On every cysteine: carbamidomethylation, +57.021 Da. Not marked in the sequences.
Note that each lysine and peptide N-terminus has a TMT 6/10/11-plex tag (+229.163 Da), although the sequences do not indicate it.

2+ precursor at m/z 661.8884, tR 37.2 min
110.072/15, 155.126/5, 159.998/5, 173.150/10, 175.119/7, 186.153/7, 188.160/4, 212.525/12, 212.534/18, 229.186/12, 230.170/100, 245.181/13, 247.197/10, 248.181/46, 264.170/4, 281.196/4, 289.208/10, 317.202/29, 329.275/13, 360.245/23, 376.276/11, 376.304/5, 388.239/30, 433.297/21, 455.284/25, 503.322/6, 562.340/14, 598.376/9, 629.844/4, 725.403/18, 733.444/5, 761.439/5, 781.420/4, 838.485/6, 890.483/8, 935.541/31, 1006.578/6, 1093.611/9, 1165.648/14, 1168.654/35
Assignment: SAPLYEGK (prob. 99%)
Molecular formula: C55[13C]8H101N11[15N]2O17; Calculated mass: 1321.7647 Da; Error: -1.9 ppm; Backbone bonds with an ion: 7 of 7; Observed mass: 1321.762 Da; Order not fixed by the main ion series: none
Peak assignments: 230.170 intact tag, 289.208 a1, 317.202 b1, 360.245 a2, 376.276 y1, 388.239 b2, 433.297 y2, 562.340 y3, 598.376 b4, 725.403 y4, 733.444 a5, 761.439 b5, 838.485 y5, 890.483 b6, 935.541 y6, 1006.578 y7

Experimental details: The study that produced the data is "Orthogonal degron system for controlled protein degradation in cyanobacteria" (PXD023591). The sample derives from Synechococcus elongatus PCC 7942 = FACHB-805. Sample conditions: strain: PCC 7942; method: TMT labelling, nanoLC-MS/MS Q Exactive HF-X, HCD DDA; mixed conditions: uninduced, 2 h induced, 4 h induced degron system (3 replicates each). For digestion, trypsin was used.